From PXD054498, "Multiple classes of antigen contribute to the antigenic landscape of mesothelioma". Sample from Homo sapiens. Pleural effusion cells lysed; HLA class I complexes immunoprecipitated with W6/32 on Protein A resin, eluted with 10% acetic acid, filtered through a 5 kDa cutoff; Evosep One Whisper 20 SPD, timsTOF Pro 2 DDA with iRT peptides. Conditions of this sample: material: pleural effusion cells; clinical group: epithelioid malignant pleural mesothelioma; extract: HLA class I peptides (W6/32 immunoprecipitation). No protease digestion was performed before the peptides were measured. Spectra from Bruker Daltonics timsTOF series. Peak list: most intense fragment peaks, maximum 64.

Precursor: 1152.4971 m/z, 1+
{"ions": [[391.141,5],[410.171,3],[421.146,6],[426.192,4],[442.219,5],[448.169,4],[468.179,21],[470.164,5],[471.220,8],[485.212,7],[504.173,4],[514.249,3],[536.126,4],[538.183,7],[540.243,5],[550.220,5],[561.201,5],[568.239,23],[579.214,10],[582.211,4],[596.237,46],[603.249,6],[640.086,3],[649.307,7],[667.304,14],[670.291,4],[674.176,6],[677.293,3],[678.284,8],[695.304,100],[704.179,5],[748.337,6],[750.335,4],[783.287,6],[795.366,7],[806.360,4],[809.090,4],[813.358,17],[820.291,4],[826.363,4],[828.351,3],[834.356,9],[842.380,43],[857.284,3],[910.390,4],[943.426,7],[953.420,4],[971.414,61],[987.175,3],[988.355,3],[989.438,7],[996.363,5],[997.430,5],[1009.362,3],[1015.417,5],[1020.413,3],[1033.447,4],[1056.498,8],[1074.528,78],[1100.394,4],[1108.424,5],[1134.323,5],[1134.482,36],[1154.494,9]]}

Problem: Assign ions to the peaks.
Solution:
1015.417: y8
468.179: b4
596.237: b5
695.304: b6
842.380: b7
971.414: b8
667.304: y5-18
795.366: y6-18
910.390: y7-18
579.214: b5-17
677.293: b6-18
678.284: b6-17
568.239: a5
943.426: a8
1134.482: parent-18
471.220: int DQQV

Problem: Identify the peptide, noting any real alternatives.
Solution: HSDQQVFEY (99%)